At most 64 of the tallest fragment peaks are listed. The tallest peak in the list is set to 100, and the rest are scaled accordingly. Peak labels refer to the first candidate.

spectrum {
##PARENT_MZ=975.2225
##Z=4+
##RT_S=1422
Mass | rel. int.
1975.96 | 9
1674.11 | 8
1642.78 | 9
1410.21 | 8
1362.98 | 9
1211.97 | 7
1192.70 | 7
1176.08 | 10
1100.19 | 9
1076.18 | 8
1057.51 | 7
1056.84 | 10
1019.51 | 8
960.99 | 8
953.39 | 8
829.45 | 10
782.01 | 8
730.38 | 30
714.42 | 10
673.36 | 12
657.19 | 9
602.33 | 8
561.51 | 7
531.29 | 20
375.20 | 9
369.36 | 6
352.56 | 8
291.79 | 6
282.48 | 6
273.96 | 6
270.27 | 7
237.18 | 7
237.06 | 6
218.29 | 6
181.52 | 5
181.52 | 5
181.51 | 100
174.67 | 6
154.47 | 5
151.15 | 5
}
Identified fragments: 375.20 -> y3, 531.29 -> y5, 602.33 -> y6, 673.36 -> y7, 730.38 -> y8, 829.45 -> y9, 960.99 -> b19^2, 1056.84 -> b30^3, 1176.08 -> b23^2
Top candidate: KTAIVAEPSEC(+57.02)KPAGGPQVDDSLLETDMEVGAAGVEAR
Conf.: 60%
Competing matches: something else (confidence 40%)
Precursor neutral mass: 3896.861 Da

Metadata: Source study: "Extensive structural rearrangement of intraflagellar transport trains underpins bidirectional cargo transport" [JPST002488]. Origin (species): Chlamydomonas reinhardtii. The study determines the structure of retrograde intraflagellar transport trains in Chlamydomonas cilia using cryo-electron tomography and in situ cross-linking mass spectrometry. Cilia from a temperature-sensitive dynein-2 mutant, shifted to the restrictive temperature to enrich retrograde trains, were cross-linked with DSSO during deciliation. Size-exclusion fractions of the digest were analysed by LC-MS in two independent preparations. Experimental condition: strain: CC-4422 (dhc1b-3, mt+); genotype: dhc1b-3 temperature-sensitive dynein-2 heavy chain mutant; material: cilia; treatment: 34 °C for 10 hours, in situ DSSO cross-linking; medium: Tris-acetate-phosphate (TAP); extract: DSSO cross-linked peptides, size exclusion chromatography fraction; fraction: SEC A3. The protease used was trypsin. The instrument in this experiment was Orbitrap Eclipse.